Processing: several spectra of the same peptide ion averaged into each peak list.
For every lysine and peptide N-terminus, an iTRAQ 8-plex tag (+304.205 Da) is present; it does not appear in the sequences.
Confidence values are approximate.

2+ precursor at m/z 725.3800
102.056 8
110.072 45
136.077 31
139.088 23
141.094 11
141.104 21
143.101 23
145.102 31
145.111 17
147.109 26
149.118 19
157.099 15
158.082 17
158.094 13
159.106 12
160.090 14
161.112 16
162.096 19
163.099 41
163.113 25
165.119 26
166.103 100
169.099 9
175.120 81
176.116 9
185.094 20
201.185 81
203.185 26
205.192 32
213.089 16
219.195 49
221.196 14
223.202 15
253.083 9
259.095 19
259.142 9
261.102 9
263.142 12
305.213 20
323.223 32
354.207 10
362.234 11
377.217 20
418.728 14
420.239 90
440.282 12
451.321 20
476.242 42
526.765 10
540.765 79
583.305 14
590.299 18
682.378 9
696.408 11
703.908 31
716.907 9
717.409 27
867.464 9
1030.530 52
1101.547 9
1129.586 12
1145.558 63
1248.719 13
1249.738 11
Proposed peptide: N(+0.98)YVVYETTR
Match confidence: secure, 99%
Could also be: none in contention
Formula: C58[13C]7H100N15[15N]O21 | Matched intensity: 22% | Bond coverage: 5 of 8 | Protein: Cell division protein DamX (damX, P11557) | Location: 372-380 | Residues whose order the peaks leave open: V4-E6
Peak labels:
y1	175.120
y3	377.217
y7	867.464
y8	1030.530
b1	420.239
b2	583.305
b3	682.378
y1-NH3	158.094
y2-NH3	259.142
immonium E	102.056
immonium Y	136.077
cleaved tag	305.213

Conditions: The material is from Escherichia coli. The data were collected using HCD fragmentation.